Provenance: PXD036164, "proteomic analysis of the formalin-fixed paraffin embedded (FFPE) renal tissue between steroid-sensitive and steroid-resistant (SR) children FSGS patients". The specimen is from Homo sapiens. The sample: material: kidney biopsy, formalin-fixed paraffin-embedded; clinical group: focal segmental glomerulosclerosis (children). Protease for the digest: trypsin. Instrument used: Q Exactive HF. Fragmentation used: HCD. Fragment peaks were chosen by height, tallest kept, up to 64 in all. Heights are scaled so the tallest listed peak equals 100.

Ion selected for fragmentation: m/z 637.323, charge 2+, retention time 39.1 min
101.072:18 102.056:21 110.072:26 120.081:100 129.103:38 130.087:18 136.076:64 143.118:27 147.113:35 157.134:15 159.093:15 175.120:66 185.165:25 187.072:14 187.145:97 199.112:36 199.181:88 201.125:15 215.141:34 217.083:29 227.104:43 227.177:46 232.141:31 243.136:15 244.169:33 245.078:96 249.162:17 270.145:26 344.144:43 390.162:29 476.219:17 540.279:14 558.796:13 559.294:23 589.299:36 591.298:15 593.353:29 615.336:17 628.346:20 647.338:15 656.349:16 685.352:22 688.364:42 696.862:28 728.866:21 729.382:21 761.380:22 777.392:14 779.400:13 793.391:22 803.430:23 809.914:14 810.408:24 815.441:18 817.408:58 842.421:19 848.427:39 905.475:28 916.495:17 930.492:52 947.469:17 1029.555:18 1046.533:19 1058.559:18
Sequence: DEVLEVLEDGR (confidence 0.99)
Mods: none
Molecular formula: C53H88N14O22
Backbone bonds with an ion: 7 of 10
From protein: Epidermal growth factor receptor kinase substrate 8-like protein 2 (EPS8L2, Q9H6S3)
Residues: 516-526
Neutral mass: 1272.631 Da
Matched peaks: 102.056 -> imm. E; 175.120 -> y1; 217.083 -> a2; 232.141 -> y2; 245.078 -> b2; 344.144 -> b3; 589.299 -> y5; 685.352 -> b6; 688.364 -> y6; 817.408 -> y7; 930.492 -> y8; 1029.555 -> y9